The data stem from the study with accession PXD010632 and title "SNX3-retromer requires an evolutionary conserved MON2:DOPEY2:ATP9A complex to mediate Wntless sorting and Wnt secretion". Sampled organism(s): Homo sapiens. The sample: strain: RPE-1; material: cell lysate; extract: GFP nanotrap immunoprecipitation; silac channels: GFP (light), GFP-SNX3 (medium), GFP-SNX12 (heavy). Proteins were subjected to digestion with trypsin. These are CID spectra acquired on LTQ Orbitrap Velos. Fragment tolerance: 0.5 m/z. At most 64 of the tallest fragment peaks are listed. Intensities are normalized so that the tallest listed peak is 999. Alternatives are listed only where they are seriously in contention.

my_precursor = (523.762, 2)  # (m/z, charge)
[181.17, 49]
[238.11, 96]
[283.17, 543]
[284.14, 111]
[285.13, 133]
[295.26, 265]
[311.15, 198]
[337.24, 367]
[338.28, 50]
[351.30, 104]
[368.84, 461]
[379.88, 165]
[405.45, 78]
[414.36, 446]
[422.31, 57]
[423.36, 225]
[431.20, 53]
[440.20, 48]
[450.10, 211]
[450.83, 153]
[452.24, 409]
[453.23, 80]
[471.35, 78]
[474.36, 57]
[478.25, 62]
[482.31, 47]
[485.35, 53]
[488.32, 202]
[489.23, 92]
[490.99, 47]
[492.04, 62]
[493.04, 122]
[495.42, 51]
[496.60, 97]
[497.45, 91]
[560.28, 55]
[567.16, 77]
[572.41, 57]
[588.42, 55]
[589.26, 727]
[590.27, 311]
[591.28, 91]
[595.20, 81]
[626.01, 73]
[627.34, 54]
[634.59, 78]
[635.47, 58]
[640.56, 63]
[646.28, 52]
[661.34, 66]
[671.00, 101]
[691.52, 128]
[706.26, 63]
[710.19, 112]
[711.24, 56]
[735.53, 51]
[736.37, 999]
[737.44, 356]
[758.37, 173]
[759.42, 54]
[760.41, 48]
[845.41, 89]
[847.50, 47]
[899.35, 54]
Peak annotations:
y1: 181.17
a2: 283.17
y5 2+: 295.26
b2: 311.15
y3: 337.24
y6 2+: 368.84
b3-H2O: 440.20
y4: 452.24
y4 13C: 453.23
y5: 589.26
y5 13C: 590.27
b4: 595.20
b5: 710.19
b5 13C: 711.24
y6: 736.37
y6 13C: 737.44
y7: 899.35
Candidate sequences:
#1 FYFHDGVR(+6) - almost certain, 99%
Bond coverage: 6 of 7; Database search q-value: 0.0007; Protein's organism: Homo sapiens